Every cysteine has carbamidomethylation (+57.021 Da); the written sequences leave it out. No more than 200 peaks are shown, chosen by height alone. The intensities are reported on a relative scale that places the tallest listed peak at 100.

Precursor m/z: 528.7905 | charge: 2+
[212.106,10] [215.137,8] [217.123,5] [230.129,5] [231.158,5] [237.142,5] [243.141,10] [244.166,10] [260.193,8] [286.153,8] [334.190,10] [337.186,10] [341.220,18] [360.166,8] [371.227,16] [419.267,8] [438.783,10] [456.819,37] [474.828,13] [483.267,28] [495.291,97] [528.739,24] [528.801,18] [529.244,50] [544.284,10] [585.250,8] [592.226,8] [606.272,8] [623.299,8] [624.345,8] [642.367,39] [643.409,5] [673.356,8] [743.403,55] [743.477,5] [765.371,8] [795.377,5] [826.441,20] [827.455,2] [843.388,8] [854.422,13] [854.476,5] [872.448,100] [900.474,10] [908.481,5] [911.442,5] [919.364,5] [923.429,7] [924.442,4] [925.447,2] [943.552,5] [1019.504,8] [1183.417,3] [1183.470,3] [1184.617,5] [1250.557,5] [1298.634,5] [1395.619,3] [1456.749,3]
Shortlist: {"ALETFPGPPK": "very strong"}
PTMs: none; Molecular formula: C50H77N11O14; Theoretical neutral mass: 1055.5651 Da; Backbone bonds with an ion: 6 of 9; Neutral mass: 1055.566 Da; Order not shown by the fragments: A1-L2, P6-G7, P9-K10
Marked peaks:
244.166 → y2
341.220 → y3
495.291 → y5
544.284 → b5-H2O
642.367 → y6
743.403 → y7
872.448 → y8

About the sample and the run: Sampled organism(s): Oncorhynchus mykiss. Sample details: material: posterior intestinal mucosa; treatment: Yersinia ruckeri biotype 2 (A7959-11) bath exposure; time: 3 days post exposure; extract: FASP tryptic digest. Enzyme: trypsin. Recorded on TripleTOF 5600.